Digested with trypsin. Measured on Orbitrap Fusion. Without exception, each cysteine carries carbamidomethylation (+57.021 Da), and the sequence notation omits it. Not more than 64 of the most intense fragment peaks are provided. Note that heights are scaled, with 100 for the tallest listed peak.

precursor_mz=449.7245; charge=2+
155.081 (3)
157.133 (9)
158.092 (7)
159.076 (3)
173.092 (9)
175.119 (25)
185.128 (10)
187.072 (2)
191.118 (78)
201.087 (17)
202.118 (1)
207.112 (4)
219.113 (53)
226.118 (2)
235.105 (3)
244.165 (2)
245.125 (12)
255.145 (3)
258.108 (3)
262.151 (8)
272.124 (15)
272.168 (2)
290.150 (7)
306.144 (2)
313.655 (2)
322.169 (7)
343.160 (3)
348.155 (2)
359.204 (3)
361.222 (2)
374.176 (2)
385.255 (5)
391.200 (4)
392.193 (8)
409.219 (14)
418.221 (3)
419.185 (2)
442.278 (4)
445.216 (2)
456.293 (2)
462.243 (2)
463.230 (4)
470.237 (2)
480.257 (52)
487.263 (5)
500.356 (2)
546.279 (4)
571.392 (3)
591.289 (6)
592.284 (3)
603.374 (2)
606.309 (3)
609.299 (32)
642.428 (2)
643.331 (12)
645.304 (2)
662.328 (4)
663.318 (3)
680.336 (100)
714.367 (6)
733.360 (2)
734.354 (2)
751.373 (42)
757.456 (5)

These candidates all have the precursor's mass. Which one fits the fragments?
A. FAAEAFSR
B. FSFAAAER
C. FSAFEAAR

FAAEAFSR, labeled A. The b and y ion matches total 9 for A, 3 for B and 4 for C.

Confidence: 99%
Peaks accounted for:
y1-NH3 158.092
int. AE-CO 173.092
y1 175.119
a2 191.118
int. AE 201.087
b2 219.113
y2-NH3 245.125
y2 262.151
int. AAE 272.124
b3 290.150
int. AFS 306.144
int. AAEA 343.160
int. EAF 348.155
y3-NH3 392.193
y3 409.219
y4-H2O 462.243
y4-NH3 463.230
y4 480.257
y5-H2O 591.289
y5 609.299
y6-H2O 662.328
y6 680.336
y7-H2O 733.360
y7 751.373
Probable second peptide in the scan: ALAPQGWR, charge 2, m/z 449.75; its peaks: b2 185.128, y3 418.221, y4 546.279, y5 643.331, y6 714.367